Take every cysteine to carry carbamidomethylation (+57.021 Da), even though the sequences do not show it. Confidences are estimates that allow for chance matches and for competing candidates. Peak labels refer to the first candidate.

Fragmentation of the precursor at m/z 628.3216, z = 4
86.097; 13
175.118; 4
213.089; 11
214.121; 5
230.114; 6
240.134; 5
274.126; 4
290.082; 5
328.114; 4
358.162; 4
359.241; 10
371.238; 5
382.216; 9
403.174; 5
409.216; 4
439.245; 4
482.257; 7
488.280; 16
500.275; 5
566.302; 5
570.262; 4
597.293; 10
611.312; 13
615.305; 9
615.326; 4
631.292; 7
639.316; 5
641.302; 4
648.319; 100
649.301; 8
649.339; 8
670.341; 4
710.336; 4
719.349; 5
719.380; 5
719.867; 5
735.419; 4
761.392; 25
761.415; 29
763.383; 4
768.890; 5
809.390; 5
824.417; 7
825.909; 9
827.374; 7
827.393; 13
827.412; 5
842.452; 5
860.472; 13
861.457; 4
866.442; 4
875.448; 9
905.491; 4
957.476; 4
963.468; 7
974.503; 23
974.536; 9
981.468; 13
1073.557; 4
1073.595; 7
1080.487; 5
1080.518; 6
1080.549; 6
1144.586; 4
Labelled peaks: 648.319 (y_5), 761.392 (y_6), 974.503 (y_8), 488.280 (y_4), 86.097 (imm L/I), 981.468 (b_9), 860.472 (y_7), 213.089 (int. DP), 597.293 (b_5-H2O), 359.241 (y_3), 825.909 (b_16(2+)), 615.305 (b_5), 875.448 (b_17(2+)), 827.374 (b_7), 482.257 (b_4-H2O), 1073.595 (y_9), 963.468 (b_9-H2O), 631.292 (y_5-NH3), 230.114 (int. SAA), 1080.518 (b_10), 768.890 (b_15(2+)), 214.121 (int. VN), 842.452 (y_16(2+)), 290.082 (int. CE), 500.275 (b_4), 719.349 (b_14(2+)), 240.134 (b_2-H2O), 639.316 (b_12-H2O(2+)), 371.238 (b_3), 328.114 (int. DPD), 957.476 (y_8-NH3), 175.118 (y_1), 710.336 (b_14-H2O(2+)), 358.162 (int. LED), 274.126 (int. IC), 866.442 (b_17-H2O(2+))
Leading candidate: EKLEDPDPGVQSAAVNVICELAR
Conf.: firm
Formula: C106H176N30O38S
Precursor mass error: +3.6 ppm
Intensity explained: 67%
Backbone bonds with an ion: 14 of 22
Measured neutral mass: 2509.257 Da
Order not fixed by the main ion series: E1-L3, P6-D7, P8-G9, Q11-A14, L21-A22

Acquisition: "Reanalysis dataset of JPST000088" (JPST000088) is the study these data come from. The sample was taken from Homo sapiens. Raw data were re-searched with three search engines and a combined score under target-decoy FDR control. Runs are repeated analyses of the same fibroblast line, with no experimental groups. Proteins were proteolysed with trypsin. Source instrument: TripleTOF 5600.